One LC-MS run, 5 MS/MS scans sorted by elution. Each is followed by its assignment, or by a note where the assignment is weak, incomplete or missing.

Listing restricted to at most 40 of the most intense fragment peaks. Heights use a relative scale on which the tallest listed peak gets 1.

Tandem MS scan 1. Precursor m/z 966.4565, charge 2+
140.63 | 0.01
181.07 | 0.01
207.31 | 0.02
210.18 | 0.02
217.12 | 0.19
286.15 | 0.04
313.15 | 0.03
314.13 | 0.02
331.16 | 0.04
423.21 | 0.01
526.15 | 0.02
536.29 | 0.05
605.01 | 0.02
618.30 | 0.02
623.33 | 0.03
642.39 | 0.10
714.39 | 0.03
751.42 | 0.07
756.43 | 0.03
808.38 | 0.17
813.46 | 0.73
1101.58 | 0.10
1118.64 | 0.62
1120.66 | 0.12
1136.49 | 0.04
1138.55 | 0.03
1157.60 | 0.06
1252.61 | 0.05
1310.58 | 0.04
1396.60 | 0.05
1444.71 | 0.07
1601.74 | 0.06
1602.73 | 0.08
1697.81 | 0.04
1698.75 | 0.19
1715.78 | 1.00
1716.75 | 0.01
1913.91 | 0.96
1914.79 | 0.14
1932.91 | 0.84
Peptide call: ERHLSKMQQNGYENPT
Est. probability: 99%
Taxon: Homo sapiens
Peak annotations: y2 217.12 | y3 331.16 | y12 1396.60 | b2 286.15 | b3 423.21 | b4 536.29 | b5 623.33 | b6 751.42 | b10 1252.61 | b13 1601.74 | b14 1715.78 | y3-H2O 313.15 | y3-NH3 314.13 | b10-NH3++ 618.30 | b14-NH3 1698.75 | b13 iso1 1602.73

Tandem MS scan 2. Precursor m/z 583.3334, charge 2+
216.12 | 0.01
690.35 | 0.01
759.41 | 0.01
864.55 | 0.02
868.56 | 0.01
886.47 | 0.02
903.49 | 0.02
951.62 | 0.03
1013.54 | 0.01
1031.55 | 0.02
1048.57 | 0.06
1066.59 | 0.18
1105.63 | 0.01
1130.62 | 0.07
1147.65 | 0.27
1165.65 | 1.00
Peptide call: QPRRWPVQV
Est. probability: 60%
Peak annotations: b8 1048.57 | b7-NH3 903.49 | b8-NH3 1031.55 | prec 1165.65

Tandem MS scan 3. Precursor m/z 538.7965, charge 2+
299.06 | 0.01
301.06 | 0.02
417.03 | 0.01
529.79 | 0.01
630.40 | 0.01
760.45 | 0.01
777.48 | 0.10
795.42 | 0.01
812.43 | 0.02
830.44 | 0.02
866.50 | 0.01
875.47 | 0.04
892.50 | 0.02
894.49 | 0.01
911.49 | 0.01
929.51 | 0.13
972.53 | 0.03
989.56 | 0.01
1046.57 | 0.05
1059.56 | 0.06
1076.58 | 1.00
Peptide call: SPDSLRRVF
Est. probability: 98%
Taxon: Homo sapiens
Peak annotations: y6 777.48 | y7 892.50 | y8 989.56 | b7 812.43 | b8 911.49 | y6-NH3 760.45 | y7-NH3 875.47 | y8-NH3 972.53 | b7-NH3 795.42 | b8-NH3 894.49 | prec-H2O++ 529.79 | prec 1076.58

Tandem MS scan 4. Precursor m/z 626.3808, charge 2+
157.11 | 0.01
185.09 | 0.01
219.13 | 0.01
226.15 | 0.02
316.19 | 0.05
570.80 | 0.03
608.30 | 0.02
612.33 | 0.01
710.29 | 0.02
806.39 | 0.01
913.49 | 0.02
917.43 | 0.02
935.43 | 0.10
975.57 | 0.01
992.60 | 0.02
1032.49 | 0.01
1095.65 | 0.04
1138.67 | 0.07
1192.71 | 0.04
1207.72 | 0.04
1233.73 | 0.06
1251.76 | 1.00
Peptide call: RPITPGTLRQL
Est. probability: 60%
Peak annotations: y10 1095.65 | b9 992.60 | b9-NH3 975.57 | prec 1251.76
Further peaks fit a co-eluting peptide: KPHGAWEEPSL/2 at m/z 625.81, with y2 219.13 | b2 226.15 | y3 316.19 | b7 806.39 | b8 935.43 | b9 1032.49

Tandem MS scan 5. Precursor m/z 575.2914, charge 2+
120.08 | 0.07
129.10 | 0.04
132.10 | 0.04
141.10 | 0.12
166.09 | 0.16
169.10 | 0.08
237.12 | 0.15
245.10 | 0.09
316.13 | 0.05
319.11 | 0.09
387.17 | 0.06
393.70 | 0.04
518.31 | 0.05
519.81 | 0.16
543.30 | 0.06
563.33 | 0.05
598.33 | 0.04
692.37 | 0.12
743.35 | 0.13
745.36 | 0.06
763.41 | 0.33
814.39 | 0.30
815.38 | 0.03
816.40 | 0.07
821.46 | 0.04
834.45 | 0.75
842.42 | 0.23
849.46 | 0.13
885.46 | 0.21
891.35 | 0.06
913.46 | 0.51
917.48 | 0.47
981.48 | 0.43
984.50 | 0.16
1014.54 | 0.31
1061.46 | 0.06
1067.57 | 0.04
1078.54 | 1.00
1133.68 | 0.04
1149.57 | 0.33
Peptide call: APM[+15.9949]AAERAVAF
Est. probability: 99%
Taxon: Homo sapiens
Peak annotations: y1 166.09 | y2 237.12 | y5 563.33 | y6 692.37 | y7 763.41 | y8 834.45 | y9 981.48 | y10 1078.54 | b2 169.10 | b3 316.13 | b4 387.17 | b7 743.35 | b8 814.39 | b9 913.46 | b10 984.50 | y9-CH4SO 917.48 | y10-CH4SO 1014.54 | b9-CH4SO 849.46 | a2 141.10 | a9 885.46 | prec 1149.57 | int(PM[+15.9949]) 245.10 | imm(F) 120.08

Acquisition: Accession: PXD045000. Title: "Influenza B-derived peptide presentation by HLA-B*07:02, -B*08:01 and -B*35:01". Species: Homo sapiens. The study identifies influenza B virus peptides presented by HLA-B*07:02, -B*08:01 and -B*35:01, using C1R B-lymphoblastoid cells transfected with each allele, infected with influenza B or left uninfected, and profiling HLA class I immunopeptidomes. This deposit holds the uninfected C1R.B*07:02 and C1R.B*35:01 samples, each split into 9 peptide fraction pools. Sample details: strain: C1R.B*07:02; material: B-lymphoblastoid cells; genotype: transfected with HLA-B*07:02; treatment: uninfected; extract: HLA class I peptides immunopurified with W6/32 antibody; fraction: pool 7. Protease digestion: not performed. The instrument in this experiment was Q Exactive.